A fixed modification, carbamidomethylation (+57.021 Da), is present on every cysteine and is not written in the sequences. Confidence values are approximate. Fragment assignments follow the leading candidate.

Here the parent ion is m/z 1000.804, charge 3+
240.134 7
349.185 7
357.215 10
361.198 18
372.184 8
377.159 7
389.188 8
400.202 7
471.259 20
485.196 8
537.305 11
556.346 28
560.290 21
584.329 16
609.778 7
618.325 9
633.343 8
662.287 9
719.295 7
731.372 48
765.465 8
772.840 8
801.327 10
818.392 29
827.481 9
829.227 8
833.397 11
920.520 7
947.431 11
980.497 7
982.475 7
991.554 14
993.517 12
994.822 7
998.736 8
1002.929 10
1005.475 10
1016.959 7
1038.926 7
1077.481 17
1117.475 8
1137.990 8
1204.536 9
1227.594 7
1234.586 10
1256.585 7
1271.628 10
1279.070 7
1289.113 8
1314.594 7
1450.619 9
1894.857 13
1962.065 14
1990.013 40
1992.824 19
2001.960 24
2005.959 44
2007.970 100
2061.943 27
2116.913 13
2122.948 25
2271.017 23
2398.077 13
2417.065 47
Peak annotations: 731.37 [y6]; 2417.07 [y21]; 818.39 [y7]; 556.35 [a7]; 2122.95 [y19]; 560.29 [y4]; 1992.82 [y18-17]; 361.20 [y2]; 584.33 [b7]; 991.55 [b10]; 947.43 [y8]; 357.22 [b4]; 1450.62 [y13]; 240.13 [b3-18]
Best candidate: ISGVAGVFFIDQTSQTDGTEESGNAQWR
Est. probability: 90%
Modified residues: none; Cleavages seen: 10 of 27; Order taken from the database: I1-V4, A5-V7, D11-Q15, T16-E20, G23-N24, A25-Q26, W27-R28

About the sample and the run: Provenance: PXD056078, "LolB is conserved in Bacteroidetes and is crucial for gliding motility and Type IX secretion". The sample is from Flavobacterium johnsoniae. Enzyme used for proteolysis: trypsin. Instrument for these spectra: timsTOF Pro.